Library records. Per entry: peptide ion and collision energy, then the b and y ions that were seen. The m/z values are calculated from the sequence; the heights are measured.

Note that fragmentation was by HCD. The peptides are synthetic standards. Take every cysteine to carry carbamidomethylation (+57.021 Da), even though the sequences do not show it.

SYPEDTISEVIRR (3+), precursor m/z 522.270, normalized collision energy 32
MZ:175.119, ab:8, id:y1
MZ:251.103, ab:5, id:b2
MZ:380.227, ab:1, id:y6(2+)
MZ:436.769, ab:1, id:y7(2+)
MZ:487.293, ab:15, id:y8(2+)
MZ:544.807, ab:23, id:y9(2+)
MZ:609.328, ab:26, id:y10(2+)
MZ:657.854, ab:100, id:y11(2+)
MZ:759.447, ab:2, id:y6

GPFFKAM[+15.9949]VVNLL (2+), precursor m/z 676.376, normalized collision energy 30
MZ:132.102, ab:11, id:y1
MZ:155.081, ab:62, id:b2
MZ:245.186, ab:74, id:y2
MZ:302.150, ab:44, id:b3
MZ:359.229, ab:14, id:y3
MZ:398.197, ab:25, id:b7(2+)
MZ:447.731, ab:39, id:b8(2+)
MZ:449.218, ab:25, id:b4
MZ:497.265, ab:26, id:b9(2+)
MZ:554.286, ab:59, id:b10(2+)
MZ:577.313, ab:22, id:b5
MZ:610.828, ab:65, id:b11(2+)
MZ:648.350, ab:20, id:b6
MZ:795.386, ab:44, id:b7
MZ:894.454, ab:100, id:b8
MZ:993.523, ab:64, id:b9
MZ:1107.566, ab:77, id:b10

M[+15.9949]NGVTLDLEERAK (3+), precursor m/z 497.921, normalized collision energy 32
MZ:147.113, ab:19, id:y1
MZ:252.150, ab:3, id:y4(2+)
MZ:262.086, ab:22, id:b2
MZ:316.672, ab:3, id:y5(2+)
MZ:319.107, ab:5, id:b3
MZ:373.214, ab:54, id:y6(2+)
MZ:374.251, ab:11, id:y3
MZ:418.175, ab:13, id:b4
MZ:430.727, ab:32, id:y7(2+)
MZ:487.269, ab:50, id:y8(2+)
MZ:503.294, ab:50, id:y4
MZ:519.223, ab:5, id:b5
MZ:537.793, ab:100, id:y9(2+)
MZ:587.327, ab:16, id:y10(2+)
MZ:615.838, ab:38, id:y11(2+)
MZ:632.336, ab:84, id:y5
MZ:672.859, ab:19, id:y12(2+)
MZ:745.420, ab:51, id:y6
MZ:860.447, ab:83, id:y7
MZ:973.531, ab:20, id:y8
MZ:1074.579, ab:21, id:y9

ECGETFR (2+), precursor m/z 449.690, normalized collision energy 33
MZ:175.119, ab:20, id:y1
MZ:290.081, ab:3, id:b2
MZ:322.187, ab:14, id:y2
MZ:385.169, ab:7, id:y6(2+)
MZ:423.235, ab:42, id:y3
MZ:552.278, ab:14, id:y4
MZ:609.299, ab:100, id:y5
MZ:769.330, ab:6, id:y6

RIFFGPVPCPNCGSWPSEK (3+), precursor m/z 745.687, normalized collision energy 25
MZ:147.113, ab:3, id:y1
MZ:276.155, ab:1, id:y2
MZ:311.179, ab:2, id:b5(2+)
MZ:359.705, ab:10, id:b6(2+)
MZ:363.187, ab:2, id:y3
MZ:409.240, ab:2, id:b7(2+)
MZ:417.261, ab:1, id:b3
MZ:460.240, ab:14, id:y4
MZ:564.329, ab:3, id:b4
MZ:581.253, ab:23, id:y10(2+)
MZ:621.351, ab:37, id:b5
MZ:646.320, ab:2, id:y5
MZ:661.269, ab:6, id:y11(2+)
MZ:709.795, ab:68, id:y12(2+)
MZ:723.344, ab:2, id:b12(2+)
MZ:733.352, ab:2, id:y6
MZ:790.373, ab:6, id:y7
MZ:817.472, ab:100, id:b7
MZ:836.366, ab:2, id:y15(2+)
MZ:950.404, ab:6, id:y8
MZ:1064.447, ab:3, id:y9
MZ:1074.555, ab:15, id:b9
MZ:1161.499, ab:44, id:y10
MZ:1321.530, ab:4, id:y11
MZ:1418.583, ab:19, id:y12

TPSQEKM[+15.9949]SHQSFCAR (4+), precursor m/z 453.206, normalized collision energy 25
MZ:175.119, ab:1, id:y1
MZ:199.108, ab:3, id:b2
MZ:246.156, ab:3, id:y2
MZ:277.131, ab:1, id:y4(2+)
MZ:384.677, ab:3, id:y6(2+)
MZ:390.845, ab:2, id:b10(3+)
MZ:406.187, ab:8, id:y3
MZ:419.856, ab:2, id:b11(3+)
MZ:453.205, ab:57, id:y7(2+)
MZ:496.722, ab:2, id:y8(2+)
MZ:508.894, ab:1, id:y12(3+)
MZ:521.735, ab:3, id:b9(2+)
MZ:537.905, ab:34, id:y13(3+)
MZ:543.241, ab:3, id:b5
MZ:553.255, ab:7, id:y4
MZ:570.256, ab:100, id:y14(3+)
MZ:629.280, ab:2, id:b11(2+)
MZ:634.287, ab:2, id:y10(2+)
MZ:640.287, ab:14, id:y5
MZ:698.808, ab:4, id:y11(2+)
MZ:762.838, ab:2, id:y12(2+)
MZ:768.346, ab:4, id:y6
MZ:806.354, ab:3, id:y13(2+)

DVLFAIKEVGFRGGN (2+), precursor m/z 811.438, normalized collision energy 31
MZ:133.061, ab:28, id:y1
MZ:215.103, ab:74, id:b2
MZ:328.187, ab:97, id:b3
MZ:403.205, ab:8, id:y4
MZ:475.255, ab:46, id:b4
MZ:482.254, ab:8, id:y9(2+)
MZ:538.796, ab:11, id:y10(2+)
MZ:546.292, ab:81, id:b5
MZ:550.273, ab:9, id:y5
MZ:574.315, ab:20, id:y11(2+)
MZ:607.295, ab:50, id:y6
MZ:647.849, ab:48, id:y12(2+)
MZ:659.376, ab:14, id:b6
MZ:688.390, ab:10, id:b12(2+)
MZ:704.391, ab:38, id:y13(2+)
MZ:706.363, ab:46, id:y7
MZ:716.901, ab:5, id:b13(2+)
MZ:745.412, ab:24, id:b14(2+)
MZ:753.925, ab:18, id:y14(2+)
MZ:835.406, ab:78, id:y8
MZ:916.514, ab:13, id:b8
MZ:963.501, ab:100, id:y9
MZ:1015.582, ab:14, id:b9
MZ:1072.604, ab:5, id:b10
MZ:1076.585, ab:52, id:y10
MZ:1147.622, ab:48, id:y11
MZ:1294.690, ab:29, id:y12
MZ:1375.773, ab:5, id:b12
MZ:1407.774, ab:4, id:y13
MZ:1432.795, ab:4, id:b13
MZ:1489.816, ab:5, id:b14